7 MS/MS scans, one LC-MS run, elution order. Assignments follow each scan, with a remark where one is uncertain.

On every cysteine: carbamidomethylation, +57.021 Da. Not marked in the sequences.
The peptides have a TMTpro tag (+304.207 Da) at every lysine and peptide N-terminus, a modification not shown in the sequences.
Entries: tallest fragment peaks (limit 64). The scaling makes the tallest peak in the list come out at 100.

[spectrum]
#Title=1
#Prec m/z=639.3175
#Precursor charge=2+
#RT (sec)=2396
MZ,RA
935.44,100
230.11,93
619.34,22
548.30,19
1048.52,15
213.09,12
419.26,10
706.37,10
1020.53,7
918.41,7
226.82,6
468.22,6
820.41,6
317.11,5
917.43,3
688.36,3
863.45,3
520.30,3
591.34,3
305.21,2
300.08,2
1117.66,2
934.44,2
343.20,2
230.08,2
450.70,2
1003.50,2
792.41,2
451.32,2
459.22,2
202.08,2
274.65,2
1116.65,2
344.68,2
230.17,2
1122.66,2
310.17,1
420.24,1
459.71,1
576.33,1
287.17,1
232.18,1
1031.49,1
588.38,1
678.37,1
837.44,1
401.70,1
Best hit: NQ[+0.9840]ASNDLPN 0.75 or N[+0.9840]QASNDLPN 0.20
Too few site-determining ions to place the modification firmly.
Observed mass: 1276.620 Da
Fragment annotation for the leading candidate: 202.08 [internal-SN]; 213.09 [y2-NH3]; 230.08 [internal-ND]; 230.11 [y2]; 305.21 [cleaved tag]; 317.11 [internal-SND]; 343.20 [y3]; 419.26 [b1]; 520.30 [a2]; 548.30 [b2]; 591.34 [a3]; 619.34 [b3]; 678.37 [a4]; 688.36 [b4-H2O]; 706.37 [b4]; 792.41 [a5]; 820.41 [b5]; 917.43 [b6-H2O]; 918.41 [b6-NH3]; 935.44 [b6]; 1020.53 [a7]; 1031.49 [b7-NH3]; 1048.52 [b7]

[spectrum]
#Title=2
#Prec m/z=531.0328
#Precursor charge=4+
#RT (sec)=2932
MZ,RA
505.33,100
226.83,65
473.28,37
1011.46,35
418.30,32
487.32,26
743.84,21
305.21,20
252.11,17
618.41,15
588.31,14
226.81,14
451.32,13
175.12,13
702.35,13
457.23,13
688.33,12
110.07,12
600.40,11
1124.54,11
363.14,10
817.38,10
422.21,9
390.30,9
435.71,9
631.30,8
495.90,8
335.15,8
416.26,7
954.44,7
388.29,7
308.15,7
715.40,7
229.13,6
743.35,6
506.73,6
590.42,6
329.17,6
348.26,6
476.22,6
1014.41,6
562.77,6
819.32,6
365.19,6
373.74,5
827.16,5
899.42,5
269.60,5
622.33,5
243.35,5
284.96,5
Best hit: LSIQGGHLGHDNN[+0.9840]GGIAR 0.99
Mods: deamidation on N13
Observed mass: 2120.102 Da
Fragment annotation: 110.07 [imm. H]; 175.12 [y1]; 229.13 [y2-NH3]; 252.11 [internal-GGH]; 305.21 [cleaved tag]; 365.19 [internal-GGHL]; 390.30 [a1]; 416.26 [y4]; 418.30 [b1]; 473.28 [y5]; 487.32 [b2-H2O]; 505.33 [b2]; 562.77 [y11(2+)]; 588.31 [y6]; 590.42 [a3]; 600.40 [b3-H2O]; 618.41 [b3]; 631.30 [y12(2+)]; 688.33 [y14(2+)]; 702.35 [y7]; 743.35 [y15-H2O(2+)]; 743.84 [y15-NH3(2+)]; 817.38 [y8]; 954.44 [y9]; 1011.46 [y10]; 1124.54 [y11]

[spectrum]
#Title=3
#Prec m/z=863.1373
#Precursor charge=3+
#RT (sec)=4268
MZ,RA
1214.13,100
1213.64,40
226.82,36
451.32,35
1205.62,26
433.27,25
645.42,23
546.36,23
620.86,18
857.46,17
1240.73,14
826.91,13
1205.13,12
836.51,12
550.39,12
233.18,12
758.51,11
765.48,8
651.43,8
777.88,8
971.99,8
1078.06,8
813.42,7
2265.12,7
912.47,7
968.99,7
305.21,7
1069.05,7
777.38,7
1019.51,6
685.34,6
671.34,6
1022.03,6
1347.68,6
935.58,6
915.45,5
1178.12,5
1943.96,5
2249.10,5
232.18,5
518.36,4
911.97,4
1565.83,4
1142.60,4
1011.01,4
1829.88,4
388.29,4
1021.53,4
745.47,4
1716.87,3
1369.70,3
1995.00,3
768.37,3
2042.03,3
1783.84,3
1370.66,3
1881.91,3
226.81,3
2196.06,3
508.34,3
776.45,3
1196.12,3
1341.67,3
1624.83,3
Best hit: none found
Observed mass: 2586.390 Da

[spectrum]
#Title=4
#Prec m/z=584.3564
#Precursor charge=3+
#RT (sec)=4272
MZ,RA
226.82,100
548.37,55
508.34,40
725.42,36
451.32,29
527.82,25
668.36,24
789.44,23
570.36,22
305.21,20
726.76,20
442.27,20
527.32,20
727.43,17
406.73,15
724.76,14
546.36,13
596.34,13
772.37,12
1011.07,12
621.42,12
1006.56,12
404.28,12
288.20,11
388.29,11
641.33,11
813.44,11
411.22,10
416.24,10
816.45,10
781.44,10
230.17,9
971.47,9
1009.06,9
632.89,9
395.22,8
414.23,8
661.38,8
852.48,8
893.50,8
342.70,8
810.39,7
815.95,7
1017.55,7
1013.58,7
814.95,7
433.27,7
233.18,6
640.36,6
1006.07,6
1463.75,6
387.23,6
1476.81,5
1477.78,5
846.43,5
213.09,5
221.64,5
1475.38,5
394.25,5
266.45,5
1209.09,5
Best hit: QLN[+0.9840]QVEILGK 0.95
Mods: deamidation on N3
Observed mass: 1750.047 Da
Fragment annotation: 305.21 [cleaved tag]; 433.27 [b1]; 451.32 [y1]; 508.34 [y2]; 546.36 [b2]; 621.42 [y3]; 661.38 [b3]; 789.44 [b4]; 1017.55 [b6]

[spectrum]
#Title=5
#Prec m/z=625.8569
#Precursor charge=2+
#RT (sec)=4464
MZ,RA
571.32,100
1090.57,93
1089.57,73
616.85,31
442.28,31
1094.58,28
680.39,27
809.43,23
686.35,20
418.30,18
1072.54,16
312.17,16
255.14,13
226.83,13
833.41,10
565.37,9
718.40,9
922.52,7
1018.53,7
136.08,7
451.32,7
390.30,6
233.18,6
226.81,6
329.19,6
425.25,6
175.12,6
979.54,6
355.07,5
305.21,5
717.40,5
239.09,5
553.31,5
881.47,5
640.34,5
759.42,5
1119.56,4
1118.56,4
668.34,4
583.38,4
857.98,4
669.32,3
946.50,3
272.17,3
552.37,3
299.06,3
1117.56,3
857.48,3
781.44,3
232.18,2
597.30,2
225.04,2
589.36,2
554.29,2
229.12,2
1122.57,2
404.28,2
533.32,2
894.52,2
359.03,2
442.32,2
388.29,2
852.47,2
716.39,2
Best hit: LFN[+0.9840]ELGPR 0.99
Mods: deamidation on N3
Observed mass: 1249.699 Da
Fragment annotation: 175.12 [y1]; 255.14 [y2-NH3]; 272.17 [y2]; 305.21 [cleaved tag]; 312.17 [y3-NH3]; 329.19 [y3]; 390.30 [a1]; 418.30 [b1]; 425.25 [y4-NH3]; 442.28 [y4]; 553.31 [y5-H2O]; 554.29 [y5-NH3]; 565.37 [b2]; 571.32 [y5]; 616.85 [p-H2O(2+)]; 668.34 [y6-H2O]; 669.32 [y6-NH3]; 680.39 [b3]; 686.35 [y6]; 781.44 [a4]; 809.43 [b4]; 833.41 [y7]; 894.52 [a5]; 922.52 [b5]; 979.54 [b6]

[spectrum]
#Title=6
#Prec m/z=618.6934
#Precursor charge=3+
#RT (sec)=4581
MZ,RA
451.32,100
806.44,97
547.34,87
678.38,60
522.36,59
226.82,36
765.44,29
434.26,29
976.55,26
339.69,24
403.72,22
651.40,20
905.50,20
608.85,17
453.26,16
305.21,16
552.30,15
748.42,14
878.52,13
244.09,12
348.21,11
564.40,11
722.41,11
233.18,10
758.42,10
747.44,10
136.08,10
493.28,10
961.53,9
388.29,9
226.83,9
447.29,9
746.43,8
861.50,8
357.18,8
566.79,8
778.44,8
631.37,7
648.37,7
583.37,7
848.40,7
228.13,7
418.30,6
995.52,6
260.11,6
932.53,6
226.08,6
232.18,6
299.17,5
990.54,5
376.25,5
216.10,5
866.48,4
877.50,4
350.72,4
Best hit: EIMQVALNQ[+0.9840]AK 0.98
Mods: deamidation on Q9
Observed mass: 1853.058 Da
Fragment annotation: 216.10 [internal-NQ[+0.9840]-CO]; 228.13 [internal-QV]; 244.09 [internal-NQ[+0.9840]]; 260.11 [internal-MQ]; 299.17 [internal-QVA]; 305.21 [cleaved tag]; 357.18 [internal-LNQ[+0.9840]]; 434.26 [b1]; 451.32 [y1]; 522.36 [y2]; 547.34 [b2]; 651.40 [y3]; 678.38 [b3]; 748.42 [y4-NH3]; 765.44 [y4]; 778.44 [a4]; 806.44 [b4]; 861.50 [y5-NH3]; 878.52 [y5]; 905.50 [b5]; 932.53 [y6-NH3]; 976.55 [b6]

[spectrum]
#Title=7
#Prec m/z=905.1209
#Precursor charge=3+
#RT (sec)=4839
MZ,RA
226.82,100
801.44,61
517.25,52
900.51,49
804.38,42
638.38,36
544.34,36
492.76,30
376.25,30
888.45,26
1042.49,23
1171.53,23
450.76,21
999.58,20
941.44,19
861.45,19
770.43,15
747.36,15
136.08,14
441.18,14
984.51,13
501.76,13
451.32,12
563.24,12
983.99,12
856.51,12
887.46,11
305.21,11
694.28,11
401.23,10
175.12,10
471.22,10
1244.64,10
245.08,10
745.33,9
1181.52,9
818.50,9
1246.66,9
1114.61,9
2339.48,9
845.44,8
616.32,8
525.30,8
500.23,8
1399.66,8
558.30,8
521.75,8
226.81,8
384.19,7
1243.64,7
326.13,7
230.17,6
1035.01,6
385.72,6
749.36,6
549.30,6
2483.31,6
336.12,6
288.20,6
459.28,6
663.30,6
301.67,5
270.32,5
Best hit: YGLYVVDEANIETHGMVPMNR selected as M+1 0.98
Mods: only the fixed ones
Observed mass: 2712.341 Da (M+1 peak)
Fragment annotation: 136.08 [imm. Y]; 175.12 [y1]; 245.08 [internal-DE]; 305.21 [cleaved tag]; 326.13 [internal-HGM]; 471.22 [y8(2+)]; 500.23 [y4-NH3]; 517.25 [y4]; 521.75 [y9(2+)]; 525.30 [b2]; 616.32 [y5]; 638.38 [b3]; 747.36 [y6]; 801.44 [b4]; 804.38 [y7]; 900.51 [b5]; 941.44 [y8]; 999.58 [b6]; 1042.49 [y9]; 1114.61 [b7]; 1171.53 [y10]; 1243.64 [b8]; 1244.64 [b8 M+1]

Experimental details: Enzyme used for proteolysis: trypsin. The mass spectrometer used for acquisition was Orbitrap Fusion Lumos.